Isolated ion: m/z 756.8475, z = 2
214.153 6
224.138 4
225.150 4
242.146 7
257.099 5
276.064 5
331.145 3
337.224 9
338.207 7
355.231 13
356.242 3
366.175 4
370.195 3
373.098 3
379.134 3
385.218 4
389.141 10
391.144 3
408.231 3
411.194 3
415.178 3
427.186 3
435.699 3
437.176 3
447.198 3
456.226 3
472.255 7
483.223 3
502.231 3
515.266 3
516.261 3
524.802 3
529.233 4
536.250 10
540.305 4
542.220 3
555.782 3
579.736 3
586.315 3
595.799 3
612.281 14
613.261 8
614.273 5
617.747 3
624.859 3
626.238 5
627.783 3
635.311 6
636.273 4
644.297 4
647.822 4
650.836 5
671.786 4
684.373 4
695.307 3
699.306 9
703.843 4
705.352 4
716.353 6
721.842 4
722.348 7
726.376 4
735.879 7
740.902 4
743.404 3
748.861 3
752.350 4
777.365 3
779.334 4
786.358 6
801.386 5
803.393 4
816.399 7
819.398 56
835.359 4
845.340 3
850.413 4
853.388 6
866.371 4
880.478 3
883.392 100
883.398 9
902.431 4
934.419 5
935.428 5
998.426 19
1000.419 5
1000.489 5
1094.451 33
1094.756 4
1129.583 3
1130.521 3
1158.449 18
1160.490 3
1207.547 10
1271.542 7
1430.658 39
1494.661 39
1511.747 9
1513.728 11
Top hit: QLIC(cam)DPSYVM(ox)DR
Reliability: 99%
Other possibilities: n/a
Modifications: carbamidomethylation on C4 and oxidation on M10; Calculated mass: 1511.6749 Da; Cleavages seen: 8 of 11; Neutral mass: 1511.680 Da
Fragment annotation:
| m/z | ion |
|---|---|
| 214.153 | a2 |
| 224.138 | b2-H2O |
| 242.146 | b2 |
| 337.224 | b3-H2O |
| 338.207 | b3-NH3 |
| 355.231 | b3 |
| 437.176 | y3 |
| 472.255 | y4-CH4SO |
| 502.231 | int(LIC(cam)D) |
| 515.266 | b4 |
| 536.250 | y4 |
| 579.736 | y9++ |
| 612.281 | b5-H2O |
| 613.261 | b5-NH3 |
| 635.311 | y5-CH4SO |
| 636.273 | y10++ |
| 699.306 | y5 |
| 722.348 | y6-CH4SO |
| 786.358 | y6 |
| 819.398 | y7-CH4SO |
| 866.371 | y7-NH3 |
| 883.398 | y7 |
| 998.426 | y8 |
| 1094.451 | y9-CH4SO |
| 1158.449 | y9 |
| 1207.547 | y10-CH4SO |
| 1271.542 | y10 |

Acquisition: Peptides were generated by digestion with trypsin. Instrument of acquisition: timsTOF Pro.